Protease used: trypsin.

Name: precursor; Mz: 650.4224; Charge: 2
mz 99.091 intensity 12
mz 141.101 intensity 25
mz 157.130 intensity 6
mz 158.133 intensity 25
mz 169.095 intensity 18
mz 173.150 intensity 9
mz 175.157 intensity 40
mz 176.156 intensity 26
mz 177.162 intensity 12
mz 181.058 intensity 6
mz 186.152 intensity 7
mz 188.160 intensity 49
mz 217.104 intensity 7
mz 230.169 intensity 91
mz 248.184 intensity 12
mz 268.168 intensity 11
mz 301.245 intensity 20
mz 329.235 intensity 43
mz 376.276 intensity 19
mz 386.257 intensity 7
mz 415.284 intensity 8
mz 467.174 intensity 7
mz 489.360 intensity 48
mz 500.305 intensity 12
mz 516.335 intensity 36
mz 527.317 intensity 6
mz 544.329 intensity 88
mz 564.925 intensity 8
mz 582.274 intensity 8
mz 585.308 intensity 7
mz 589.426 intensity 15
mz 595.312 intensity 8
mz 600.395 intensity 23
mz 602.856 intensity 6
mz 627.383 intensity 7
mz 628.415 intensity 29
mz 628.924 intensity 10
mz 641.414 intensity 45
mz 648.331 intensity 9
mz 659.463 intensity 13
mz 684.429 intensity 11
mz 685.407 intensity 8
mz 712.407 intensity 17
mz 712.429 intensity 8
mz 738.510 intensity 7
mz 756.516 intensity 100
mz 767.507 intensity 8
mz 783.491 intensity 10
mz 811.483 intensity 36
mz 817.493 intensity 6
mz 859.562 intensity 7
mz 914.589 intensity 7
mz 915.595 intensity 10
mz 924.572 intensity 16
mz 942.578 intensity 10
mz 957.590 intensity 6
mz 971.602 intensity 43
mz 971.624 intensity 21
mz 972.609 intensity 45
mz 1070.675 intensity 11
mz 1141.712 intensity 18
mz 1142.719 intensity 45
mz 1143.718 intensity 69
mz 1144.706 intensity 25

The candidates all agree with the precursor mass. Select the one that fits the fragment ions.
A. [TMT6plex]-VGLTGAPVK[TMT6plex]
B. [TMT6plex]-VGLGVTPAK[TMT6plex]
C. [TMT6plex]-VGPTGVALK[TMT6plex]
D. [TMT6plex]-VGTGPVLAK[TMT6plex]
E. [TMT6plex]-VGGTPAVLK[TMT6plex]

Pick E, [TMT6plex]-VGGTPAVLK[TMT6plex]. The matched b and y ions number 7 for A, 6 for B, 9 for C, 9 for D and 12 for E.

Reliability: near certain, 99%
Explained peaks:
- tag ion, 230.169
- internal-PAV, 268.168
- a1, 301.245
- b1, 329.235
- y1, 376.276
- b2, 386.257
- a3, 415.284
- y2, 489.360
- a4, 516.335
- b4, 544.329
- precursor-H2O++, 641.414
- y4, 659.463
- b6, 712.429
- y5, 756.516
- a7, 783.491
- b7, 811.483
- y7, 914.589
- b8, 924.572
- y8, 971.602
- y8 M+1, 972.609